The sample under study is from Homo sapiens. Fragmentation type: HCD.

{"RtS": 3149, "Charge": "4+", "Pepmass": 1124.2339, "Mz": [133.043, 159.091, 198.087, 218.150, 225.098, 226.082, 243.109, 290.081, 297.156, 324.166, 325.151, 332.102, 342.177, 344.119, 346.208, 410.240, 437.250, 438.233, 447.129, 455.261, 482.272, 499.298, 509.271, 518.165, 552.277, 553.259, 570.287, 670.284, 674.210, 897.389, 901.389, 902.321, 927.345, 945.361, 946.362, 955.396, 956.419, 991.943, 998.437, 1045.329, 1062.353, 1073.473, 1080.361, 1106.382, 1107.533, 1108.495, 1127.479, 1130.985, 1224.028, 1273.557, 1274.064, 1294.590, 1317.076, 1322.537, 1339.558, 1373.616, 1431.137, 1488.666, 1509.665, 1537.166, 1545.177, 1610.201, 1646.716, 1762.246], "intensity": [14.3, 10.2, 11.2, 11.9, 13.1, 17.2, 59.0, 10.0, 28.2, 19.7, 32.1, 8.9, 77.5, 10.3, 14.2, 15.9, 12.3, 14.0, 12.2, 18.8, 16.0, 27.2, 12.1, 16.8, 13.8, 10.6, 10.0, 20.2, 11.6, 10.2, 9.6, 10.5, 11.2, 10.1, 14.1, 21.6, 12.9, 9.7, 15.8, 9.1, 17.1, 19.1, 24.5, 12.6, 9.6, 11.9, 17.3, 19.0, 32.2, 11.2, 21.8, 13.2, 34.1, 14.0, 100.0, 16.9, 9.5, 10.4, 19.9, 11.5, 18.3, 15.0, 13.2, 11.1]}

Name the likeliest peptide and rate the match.
QNVIDC[Carbamidomethyl]GNAGSC[Carbamidomethyl]EGGNDLSVWDYAHQHGIPDETC[Carbamidomethyl]NNYQAK, 90%

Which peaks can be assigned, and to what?
y2 218.150
y3 346.208
y4 509.271
y7 897.389
y8 998.437
y9 1127.479
y11 1339.558
y11++ 670.284
y13 1509.665
y14 1646.716
y16++ 956.419
y17++ 991.943
y18++ 1073.473
y19++ 1130.985
y20++ 1224.028
y21++ 1273.557
y22++ 1317.076
y23++ 1373.616
y24++ 1431.137
y27++ 1545.177
b2 243.109
b3 342.177
b4 455.261
b5 570.287
b8 901.389
y11-NH3 1322.537
b2-H2O 225.098
b2-NH3 226.082
b3-H2O 324.166
b3-NH3 325.151
b4-H2O 437.250
b4-NH3 438.233
b5-H2O 552.277
b5-NH3 553.259
b9-NH3 955.396
int(C[Carbamidomethyl]E) 290.081
int(C[Carbamidomethyl]GN) 332.102
int(GGND) 344.119
int(DC[Carbamidomethyl]GN) 447.129
imm(C(cam)) 133.043
imm(W) 159.091
y21++ iso1 1274.064

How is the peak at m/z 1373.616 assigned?
The signal at m/z 1373.616 corresponds to y23++, namely the last 23 residues (LSVWDYAHQHGIPDETCNNYQAK), charge 2+.

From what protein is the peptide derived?
Cathepsin Z (CTSZ, Q9UBR2), residues 121 to 160.

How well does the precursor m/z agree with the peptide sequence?
Taking 1124.2265 as the calculated m/z, the error equals +6.6 ppm.